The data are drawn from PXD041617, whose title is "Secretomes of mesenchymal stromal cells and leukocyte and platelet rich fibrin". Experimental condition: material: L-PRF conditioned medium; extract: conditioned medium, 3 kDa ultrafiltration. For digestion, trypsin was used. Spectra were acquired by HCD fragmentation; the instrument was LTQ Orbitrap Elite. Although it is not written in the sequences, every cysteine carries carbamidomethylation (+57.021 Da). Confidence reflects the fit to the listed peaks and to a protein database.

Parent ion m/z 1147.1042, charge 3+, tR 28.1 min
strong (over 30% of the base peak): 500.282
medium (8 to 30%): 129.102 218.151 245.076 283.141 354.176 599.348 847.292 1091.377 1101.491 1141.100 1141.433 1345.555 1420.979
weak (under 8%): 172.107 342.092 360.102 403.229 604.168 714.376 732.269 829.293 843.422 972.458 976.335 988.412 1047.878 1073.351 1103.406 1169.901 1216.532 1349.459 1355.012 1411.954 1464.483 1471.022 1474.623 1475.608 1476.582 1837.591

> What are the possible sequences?
EDDEDKDEDEEDEEDKEEDEEEDVPGQAK [near certain]

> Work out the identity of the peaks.
500.28 -> y5; 599.35 -> y6; 1141.43 -> precursor-NH3(3+); 129.10 -> y1-H2O; 1141.10 -> precursor-H2O(3+); 283.14 -> internal PGQ; 218.15 -> y2; 1345.56 -> y12; 354.18 -> internal PGQA; 1101.49 -> y10; 847.29 -> b7; 1420.98 -> b23(2+); 245.08 -> b2; 1091.38 -> b9; 714.38 -> y7; 1837.59 -> b15; 342.09 -> b3-H2O; 403.23 -> y4; 1216.53 -> y11; 1474.62 -> y13; 360.10 -> b3; 1411.95 -> b23-H2O(2+); 1349.46 -> b11; 732.27 -> b6; 1464.48 -> b12; 988.41 -> y17(2+); 843.42 -> y8; 976.34 -> b8; 1073.35 -> b9-H2O; 604.17 -> b5; 1047.88 -> b17(2+); 829.29 -> b7-H2O; 972.46 -> y9; 1169.90 -> b19(2+)

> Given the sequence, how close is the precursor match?
That is an error of +1.0 ppm, since the calculated m/z is 1147.1031.